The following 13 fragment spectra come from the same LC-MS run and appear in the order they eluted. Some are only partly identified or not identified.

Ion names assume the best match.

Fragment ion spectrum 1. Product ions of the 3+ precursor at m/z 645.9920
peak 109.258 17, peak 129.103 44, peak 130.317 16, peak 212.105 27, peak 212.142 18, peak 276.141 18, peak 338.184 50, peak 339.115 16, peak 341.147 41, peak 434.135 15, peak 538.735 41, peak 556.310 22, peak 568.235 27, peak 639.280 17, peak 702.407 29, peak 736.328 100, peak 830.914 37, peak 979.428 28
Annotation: 702.407 -> y6+ | 830.914 -> y15++ | 276.141 -> b2+ | 568.235 -> b10++ | 129.103 -> y1-H2O+ | 212.142 -> b2-CH4SO+ | 341.147 -> b6-NH3++ | 338.184 -> internal-HVT
Top hit: KM[Oxidation]PGHMGNEHVTIQNVK (0.60)

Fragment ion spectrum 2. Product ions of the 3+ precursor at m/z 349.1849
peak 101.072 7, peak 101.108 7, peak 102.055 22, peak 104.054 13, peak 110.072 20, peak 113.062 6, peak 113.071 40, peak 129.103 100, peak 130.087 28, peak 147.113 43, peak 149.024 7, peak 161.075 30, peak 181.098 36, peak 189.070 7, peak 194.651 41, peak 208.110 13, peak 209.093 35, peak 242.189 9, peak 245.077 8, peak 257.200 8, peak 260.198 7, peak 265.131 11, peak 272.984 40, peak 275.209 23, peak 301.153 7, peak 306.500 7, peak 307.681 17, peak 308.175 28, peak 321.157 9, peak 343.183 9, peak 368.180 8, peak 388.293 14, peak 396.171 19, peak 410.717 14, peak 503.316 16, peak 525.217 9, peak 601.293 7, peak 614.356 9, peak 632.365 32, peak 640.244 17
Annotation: 147.113 -> y1+ | 275.209 -> y2+ | 388.293 -> y3+ | 194.651 -> y3++ | 503.316 -> y4+ | 632.365 -> y5+ | 410.717 -> y7++ | 306.500 -> y8+++ | 129.103 -> y1-H2O+ | 130.087 -> y1-NH3+ | 257.200 -> y2-H2O+ | 614.356 -> y5-H2O+ | 307.681 -> y5-H2O++ | 308.175 -> y5-NH3++ | 208.110 -> b2-H2O+ | 209.093 -> b2-NH3+ | 265.131 -> b3-H2O+ | 396.171 -> b4-H2O+ | 525.217 -> b5-H2O+ | 640.244 -> b6-H2O+ | 101.072 -> a1+ | 343.183 -> precursor-H2O+++ | 161.075 -> internal-GM-CO | 189.070 -> internal-GM | 242.189 -> internal-LK | 245.077 -> internal-ED | 101.108 -> Imm-K | 102.055 -> Imm-E | 104.054 -> Imm-M
Top hit: QPGMEDLKK (0.99)

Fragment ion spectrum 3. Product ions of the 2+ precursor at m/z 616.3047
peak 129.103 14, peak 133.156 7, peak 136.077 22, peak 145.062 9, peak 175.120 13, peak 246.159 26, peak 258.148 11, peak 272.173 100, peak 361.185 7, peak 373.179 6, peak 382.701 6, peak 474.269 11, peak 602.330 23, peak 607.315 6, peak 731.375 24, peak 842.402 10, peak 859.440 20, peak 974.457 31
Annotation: 175.120 -> y1+ | 246.159 -> y2+ | 361.185 -> y3+ | 474.269 -> y4+ | 602.330 -> y5+ | 731.375 -> y6+ | 859.440 -> y7+ | 974.457 -> y8+ | 145.062 -> b2+ | 258.148 -> b3+ | 373.179 -> b4+ | 842.402 -> y7-NH3+
Top hit: SGLDQEQLDAR (0.99)

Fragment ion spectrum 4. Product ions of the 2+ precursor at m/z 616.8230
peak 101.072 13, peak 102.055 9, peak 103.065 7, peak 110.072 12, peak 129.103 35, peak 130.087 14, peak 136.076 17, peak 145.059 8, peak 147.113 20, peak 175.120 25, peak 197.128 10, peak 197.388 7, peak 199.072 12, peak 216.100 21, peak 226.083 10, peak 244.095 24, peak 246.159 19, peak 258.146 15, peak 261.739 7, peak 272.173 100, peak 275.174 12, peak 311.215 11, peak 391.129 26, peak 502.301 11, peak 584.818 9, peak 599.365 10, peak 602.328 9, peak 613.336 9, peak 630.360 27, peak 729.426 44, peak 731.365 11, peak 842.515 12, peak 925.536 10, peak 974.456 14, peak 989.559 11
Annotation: 147.113 -> y1+ | 275.174 -> y2+ | 502.301 -> y4+ | 630.360 -> y5+ | 729.426 -> y6+ | 842.515 -> y7+ | 989.559 -> y8+ | 244.095 -> b2+ | 391.129 -> b3+ | 129.103 -> y1-H2O+ | 130.087 -> y1-NH3+ | 258.146 -> y2-NH3+ | 613.336 -> y5-NH3+ | 226.083 -> b2-H2O+ | 216.100 -> a2+ | 101.072 -> Imm-Q | 102.055 -> Imm-E
Top hit: NEM[Oxidation]IVQNLQK (0.99)

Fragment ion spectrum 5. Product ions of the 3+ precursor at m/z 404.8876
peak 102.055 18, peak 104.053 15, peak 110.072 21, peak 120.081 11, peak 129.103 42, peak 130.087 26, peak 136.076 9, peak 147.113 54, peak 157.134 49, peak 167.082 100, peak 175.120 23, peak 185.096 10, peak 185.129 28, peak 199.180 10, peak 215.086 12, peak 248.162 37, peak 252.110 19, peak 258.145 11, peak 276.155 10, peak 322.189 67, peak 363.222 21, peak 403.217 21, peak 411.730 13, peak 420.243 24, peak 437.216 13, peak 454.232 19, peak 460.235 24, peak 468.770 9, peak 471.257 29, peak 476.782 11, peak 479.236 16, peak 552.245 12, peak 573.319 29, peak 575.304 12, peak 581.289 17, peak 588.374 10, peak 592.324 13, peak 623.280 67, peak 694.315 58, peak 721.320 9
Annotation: 147.113 -> y1+ | 248.162 -> y2+ | 588.374 -> y5+ | 363.222 -> y6++ | 420.243 -> y7++ | 476.782 -> y8++ | 129.103 -> y1-H2O+ | 130.087 -> y1-NH3+ | 411.730 -> y7-NH3++ | 721.320 -> b6-H2O+ | 102.055 -> a1+ | 479.236 -> internal-LNHN | 104.053 -> Imm-M | 110.072 -> Imm-H
Top hit: EMLNHNLITK (0.99)

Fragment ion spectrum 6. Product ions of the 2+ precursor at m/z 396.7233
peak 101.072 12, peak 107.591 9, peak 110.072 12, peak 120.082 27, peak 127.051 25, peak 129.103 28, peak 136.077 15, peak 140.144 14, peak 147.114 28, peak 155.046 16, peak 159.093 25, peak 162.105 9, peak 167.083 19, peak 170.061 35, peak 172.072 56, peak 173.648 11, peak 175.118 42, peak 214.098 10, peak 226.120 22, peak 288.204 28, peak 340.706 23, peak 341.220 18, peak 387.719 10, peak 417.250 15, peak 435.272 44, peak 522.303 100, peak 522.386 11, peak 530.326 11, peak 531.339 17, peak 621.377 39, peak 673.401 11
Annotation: 175.118 -> y1+ | 288.204 -> y2+ | 435.272 -> y3+ | 522.303 -> y4+ | 621.377 -> y5+ | 172.072 -> b2+ | 155.046 -> b2-NH3+ | 387.719 -> precursor-H2O++ | 120.082 -> Imm-F
Top hit: GNVSFIR (0.98)

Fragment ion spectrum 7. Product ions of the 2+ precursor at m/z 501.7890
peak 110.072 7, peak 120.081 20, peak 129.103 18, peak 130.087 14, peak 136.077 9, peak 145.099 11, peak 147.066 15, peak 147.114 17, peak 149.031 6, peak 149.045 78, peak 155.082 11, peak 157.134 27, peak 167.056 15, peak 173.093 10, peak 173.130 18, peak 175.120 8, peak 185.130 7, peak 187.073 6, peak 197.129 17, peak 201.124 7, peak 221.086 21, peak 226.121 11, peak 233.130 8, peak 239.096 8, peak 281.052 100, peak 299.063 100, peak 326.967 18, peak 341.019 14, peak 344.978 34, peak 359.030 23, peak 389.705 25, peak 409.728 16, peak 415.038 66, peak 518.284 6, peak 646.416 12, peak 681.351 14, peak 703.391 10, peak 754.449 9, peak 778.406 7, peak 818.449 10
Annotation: 147.114 -> y1+ | 818.449 -> y7+ | 409.728 -> y7++ | 185.130 -> b2+ | 129.103 -> y1-H2O+ | 130.087 -> y1-NH3+ | 703.391 -> y6-H2O+ | 754.449 -> y7-CH4SO+ | 157.134 -> a2+
Top hit: ALPM[Oxidation]NLSIK (0.90)

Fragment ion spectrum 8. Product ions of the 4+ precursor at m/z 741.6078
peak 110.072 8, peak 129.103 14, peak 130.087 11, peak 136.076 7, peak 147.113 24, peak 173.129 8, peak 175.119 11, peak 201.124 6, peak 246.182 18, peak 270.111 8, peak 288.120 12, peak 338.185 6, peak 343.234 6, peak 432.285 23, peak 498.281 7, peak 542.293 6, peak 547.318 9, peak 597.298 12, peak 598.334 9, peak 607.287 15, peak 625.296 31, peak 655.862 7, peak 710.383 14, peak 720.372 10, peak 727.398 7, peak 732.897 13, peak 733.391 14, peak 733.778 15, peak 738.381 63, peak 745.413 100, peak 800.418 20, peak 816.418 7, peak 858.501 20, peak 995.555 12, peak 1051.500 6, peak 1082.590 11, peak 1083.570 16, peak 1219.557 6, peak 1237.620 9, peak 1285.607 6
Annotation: 175.119 -> y1+ | 816.418 -> y7+ | 110.072 -> Imm-H | 136.076 -> Imm-Y
Top hit: HRDAPGMYYQPSESIATGSVNSETIPR (0.60)

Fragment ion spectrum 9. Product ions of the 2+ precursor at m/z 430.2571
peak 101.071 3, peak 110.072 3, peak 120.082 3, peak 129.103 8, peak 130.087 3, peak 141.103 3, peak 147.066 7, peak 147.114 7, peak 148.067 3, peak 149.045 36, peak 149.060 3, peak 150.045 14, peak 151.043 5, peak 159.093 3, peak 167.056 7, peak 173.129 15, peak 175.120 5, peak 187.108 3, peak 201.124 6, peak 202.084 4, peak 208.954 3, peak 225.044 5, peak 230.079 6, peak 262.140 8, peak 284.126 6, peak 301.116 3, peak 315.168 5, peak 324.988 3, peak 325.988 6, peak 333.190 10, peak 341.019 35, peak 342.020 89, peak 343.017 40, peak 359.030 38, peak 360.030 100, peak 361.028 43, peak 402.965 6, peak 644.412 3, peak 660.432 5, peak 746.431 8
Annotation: 147.114 -> y1+ | 333.190 -> y2+ | 201.124 -> b2+ | 315.168 -> b3+ | 129.103 -> y1-H2O+ | 130.087 -> y1-NH3+ | 173.129 -> a2+ | 159.093 -> Imm-W
Top hit: ISNLVWK (0.90)

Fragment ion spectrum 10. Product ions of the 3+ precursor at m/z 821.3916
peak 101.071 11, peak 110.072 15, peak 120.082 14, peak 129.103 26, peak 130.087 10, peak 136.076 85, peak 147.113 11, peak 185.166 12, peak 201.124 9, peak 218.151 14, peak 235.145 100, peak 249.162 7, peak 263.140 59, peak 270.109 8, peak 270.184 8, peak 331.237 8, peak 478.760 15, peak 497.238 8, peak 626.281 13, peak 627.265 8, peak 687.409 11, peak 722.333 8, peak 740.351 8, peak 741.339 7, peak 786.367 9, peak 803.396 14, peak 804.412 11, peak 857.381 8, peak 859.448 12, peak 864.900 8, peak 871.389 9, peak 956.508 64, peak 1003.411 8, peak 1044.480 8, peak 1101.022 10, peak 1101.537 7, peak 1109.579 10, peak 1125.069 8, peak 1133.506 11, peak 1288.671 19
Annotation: 147.113 -> y1+ | 218.151 -> y2+ | 331.237 -> y3+ | 687.409 -> y6+ | 859.448 -> y8+ | 956.508 -> y9+ | 478.760 -> y9++ | 864.900 -> y15++ | 263.140 -> b2+ | 1133.506 -> b10+ | 129.103 -> y1-H2O+ | 130.087 -> y1-NH3+ | 201.124 -> y2-NH3+ | 722.333 -> y13-NH3++ | 235.145 -> a2+ | 270.109 -> internal-PGD | 497.238 -> internal-PGDLN | 626.281 -> internal-PGDLNE | 101.071 -> Imm-Q | 110.072 -> Imm-H | 136.076 -> Imm-Y
Top hit: VYLSGDVHMMMNQPGDLNEIAK (0.90)

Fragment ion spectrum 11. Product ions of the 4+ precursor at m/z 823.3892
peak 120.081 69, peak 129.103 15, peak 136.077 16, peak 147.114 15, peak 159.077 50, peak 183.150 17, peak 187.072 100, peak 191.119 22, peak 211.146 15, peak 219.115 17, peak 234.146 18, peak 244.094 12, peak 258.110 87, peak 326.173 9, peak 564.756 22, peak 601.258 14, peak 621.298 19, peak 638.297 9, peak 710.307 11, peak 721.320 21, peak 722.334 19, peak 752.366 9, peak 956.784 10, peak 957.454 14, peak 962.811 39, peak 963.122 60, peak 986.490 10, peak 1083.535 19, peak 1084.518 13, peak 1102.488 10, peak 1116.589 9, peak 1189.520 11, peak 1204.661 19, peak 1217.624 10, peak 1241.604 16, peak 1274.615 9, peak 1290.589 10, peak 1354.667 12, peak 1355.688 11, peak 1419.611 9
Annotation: 147.114 -> y1+ | 234.146 -> y2+ | 601.258 -> y5+ | 1102.488 -> y10+ | 1189.520 -> y11+ | 1419.611 -> y13+ | 710.307 -> y13++ | 1083.535 -> y19++ | 187.072 -> b2+ | 258.110 -> b3+ | 129.103 -> y1-H2O+ | 159.077 -> a2+ | 183.150 -> internal-PL-CO | 191.119 -> internal-AF-CO | 211.146 -> internal-PL | 219.115 -> internal-AF | 721.320 -> internal-PLEDEH | 120.081 -> Imm-F | 136.077 -> Imm-Y
Top hit: DAAFPLEDEHPFYILIETSGSNKDHDDSK (0.90)

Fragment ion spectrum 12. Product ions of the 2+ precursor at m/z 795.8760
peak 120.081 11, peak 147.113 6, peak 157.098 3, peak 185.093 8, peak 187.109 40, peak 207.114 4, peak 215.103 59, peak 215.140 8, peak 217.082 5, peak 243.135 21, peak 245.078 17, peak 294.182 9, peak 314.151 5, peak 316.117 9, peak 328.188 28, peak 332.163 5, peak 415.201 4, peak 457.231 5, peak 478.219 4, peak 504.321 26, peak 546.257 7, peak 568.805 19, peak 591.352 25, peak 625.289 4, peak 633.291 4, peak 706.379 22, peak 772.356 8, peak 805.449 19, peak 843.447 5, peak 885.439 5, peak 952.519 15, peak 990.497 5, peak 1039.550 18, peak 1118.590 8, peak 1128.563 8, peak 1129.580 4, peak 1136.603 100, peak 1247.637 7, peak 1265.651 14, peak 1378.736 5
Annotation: 147.113 -> y1+ | 478.219 -> y4+ | 625.289 -> y5+ | 772.356 -> y6+ | 885.439 -> y7+ | 1128.563 -> y10+ | 245.078 -> b2+ | 316.117 -> b3+ | 217.082 -> a2+ | 120.081 -> Imm-F
Top hit: DEAFGSVIFFTDDK (0.90)

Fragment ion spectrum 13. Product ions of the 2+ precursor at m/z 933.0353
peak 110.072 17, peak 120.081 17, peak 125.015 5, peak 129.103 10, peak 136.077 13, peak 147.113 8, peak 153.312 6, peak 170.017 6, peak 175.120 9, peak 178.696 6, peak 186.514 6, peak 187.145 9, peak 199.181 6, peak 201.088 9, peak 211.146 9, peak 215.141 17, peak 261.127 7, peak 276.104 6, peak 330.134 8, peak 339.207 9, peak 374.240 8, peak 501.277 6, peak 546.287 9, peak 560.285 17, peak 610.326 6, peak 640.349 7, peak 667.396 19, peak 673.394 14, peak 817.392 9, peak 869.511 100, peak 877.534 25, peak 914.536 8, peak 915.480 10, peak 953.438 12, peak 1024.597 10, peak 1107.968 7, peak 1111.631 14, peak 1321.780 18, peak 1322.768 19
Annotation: 175.120 -> y1+ | 667.396 -> y6+ | 877.534 -> y8+ | 1024.597 -> y9+ | 1111.631 -> y10+ | 1321.780 -> y12+ | 215.141 -> b2+ | 187.145 -> a2+ | 339.207 -> internal-PLQ | 120.081 -> Imm-F
Top hit: TLITDPISFPLPPLQGR (0.90)

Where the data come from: The sample comes from Saccharomyces cerevisiae. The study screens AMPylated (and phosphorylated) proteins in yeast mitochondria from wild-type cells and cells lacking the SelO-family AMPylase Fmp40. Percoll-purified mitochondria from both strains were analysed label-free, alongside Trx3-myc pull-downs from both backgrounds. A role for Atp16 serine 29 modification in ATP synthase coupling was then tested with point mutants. Sample details: material: mitochondria; genotype: wild type; method: Orbitrap Exploris 480, DDA positive mode. Digest: trypsin. Frag. method: HCD.